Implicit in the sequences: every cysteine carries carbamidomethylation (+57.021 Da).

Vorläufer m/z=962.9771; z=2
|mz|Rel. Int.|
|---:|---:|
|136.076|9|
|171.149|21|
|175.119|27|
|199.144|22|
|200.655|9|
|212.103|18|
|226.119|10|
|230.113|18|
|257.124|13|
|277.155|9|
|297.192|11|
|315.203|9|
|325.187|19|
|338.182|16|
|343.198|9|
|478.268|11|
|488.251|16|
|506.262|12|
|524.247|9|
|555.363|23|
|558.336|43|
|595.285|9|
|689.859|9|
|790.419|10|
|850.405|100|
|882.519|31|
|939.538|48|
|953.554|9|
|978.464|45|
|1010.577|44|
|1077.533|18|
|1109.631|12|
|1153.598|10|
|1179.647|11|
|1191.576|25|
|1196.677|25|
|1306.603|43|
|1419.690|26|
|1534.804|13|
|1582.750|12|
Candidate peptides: {"AGTLYIDNVQPSAAGEYR": "99%"}
PTMs: none | Molecular formula: C84H129N23O29 | Calculated mass: 1923.9327 Da | Matched intensity: 56% | Backbone bonds with an ion: 12 of 17 | Species: Tenebrio molitor | Observed mass: 1923.940 Da
Explained peaks:
ion	m/z
imm. Y	136.08
y1	175.12
b3-18	212.10
internal-QP	226.12
b3	230.11
internal-LY	277.16
a4	315.20
b4-18	325.19
y2	338.18
b4	343.20
a5	478.27
b5-18	488.25
b5	506.26
y4	524.25
y5	595.29
y8	850.41
y9	978.46
y10	1077.53
y11	1191.58
y12	1306.60
y13	1419.69
y14	1582.75

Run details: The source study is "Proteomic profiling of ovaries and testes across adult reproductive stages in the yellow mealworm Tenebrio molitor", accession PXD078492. Species of origin: Tenebrio molitor. The sample: material: ovary; time: 1 days post-eclosion. The sample was digested using trypsin. MS2 spectra: HCD, acquired on Q Exactive HF.